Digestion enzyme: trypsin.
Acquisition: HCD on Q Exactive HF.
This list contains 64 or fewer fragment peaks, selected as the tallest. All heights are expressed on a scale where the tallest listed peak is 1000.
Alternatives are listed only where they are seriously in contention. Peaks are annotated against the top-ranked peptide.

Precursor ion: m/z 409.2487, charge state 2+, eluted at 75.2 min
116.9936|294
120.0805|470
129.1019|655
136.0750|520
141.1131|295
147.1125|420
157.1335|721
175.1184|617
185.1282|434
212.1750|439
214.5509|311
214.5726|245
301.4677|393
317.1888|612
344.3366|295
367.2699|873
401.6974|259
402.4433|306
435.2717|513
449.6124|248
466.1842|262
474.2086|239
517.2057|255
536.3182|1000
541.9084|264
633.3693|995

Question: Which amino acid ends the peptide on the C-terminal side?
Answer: Residue: arginine (R).

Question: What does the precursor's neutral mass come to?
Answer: The calculation (m/z − 1.00728) × 2 returns 816.483 Da.

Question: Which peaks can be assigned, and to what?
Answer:
536.3182: y4
633.3693: y5
157.1335: a2
175.1184: y1
317.1888: y5(2+)
435.2717: y3
120.0805: imm F
185.1282: b2

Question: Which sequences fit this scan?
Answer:
* IAPTFLR (95%)

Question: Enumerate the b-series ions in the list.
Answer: b2.

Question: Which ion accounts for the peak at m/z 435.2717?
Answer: At m/z 435.2717: y3, corresponding to the last 3 residues (FLR), charge 1+.

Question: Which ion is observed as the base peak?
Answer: m/z: 536.3182 | Ion: y4 | Description: the last 4 residues (TFLR), charge 1+